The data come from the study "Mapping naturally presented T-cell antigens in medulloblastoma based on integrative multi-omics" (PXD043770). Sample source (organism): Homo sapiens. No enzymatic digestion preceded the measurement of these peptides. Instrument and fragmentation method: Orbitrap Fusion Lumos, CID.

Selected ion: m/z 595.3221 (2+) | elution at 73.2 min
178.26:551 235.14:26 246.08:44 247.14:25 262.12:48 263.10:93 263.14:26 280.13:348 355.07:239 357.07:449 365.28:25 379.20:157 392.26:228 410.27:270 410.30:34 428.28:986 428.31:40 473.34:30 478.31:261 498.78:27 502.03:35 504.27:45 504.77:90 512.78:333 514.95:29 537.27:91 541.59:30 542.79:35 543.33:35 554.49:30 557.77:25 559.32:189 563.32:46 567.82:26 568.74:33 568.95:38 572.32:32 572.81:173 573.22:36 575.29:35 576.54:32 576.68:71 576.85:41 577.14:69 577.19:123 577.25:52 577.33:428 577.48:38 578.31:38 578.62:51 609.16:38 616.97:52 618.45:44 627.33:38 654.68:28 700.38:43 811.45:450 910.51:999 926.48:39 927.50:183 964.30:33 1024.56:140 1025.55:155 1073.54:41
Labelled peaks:
  280.13 y2
  379.20 y3
  563.32 y5
  700.38 y6
  927.50 y8
  263.14 b2
  627.33 b5
  811.45 b7
  910.51 b8
  1024.56 b9
  512.78 b9 2+
  262.12 y2-H2O
  263.10 y2-NH3
  1073.54 y9-NH3
  537.27 y9-NH3 2+
  504.27 b9-NH3 2+
  235.14 a2
Likeliest peptide: VYNIHLAVNF
Match confidence: very high, 99%
Lower-ranked matches: none
Intensity explained: 36%; Bond coverage: 6 of 9; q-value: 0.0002; Protein match: Large ribosomal subunit protein uL1 (RPL10A, P62906); Location: 180-189; Precursor neutral mass: 1188.630 Da; Residues the ladder does not order: V1-Y2, N3-I4, L6-A7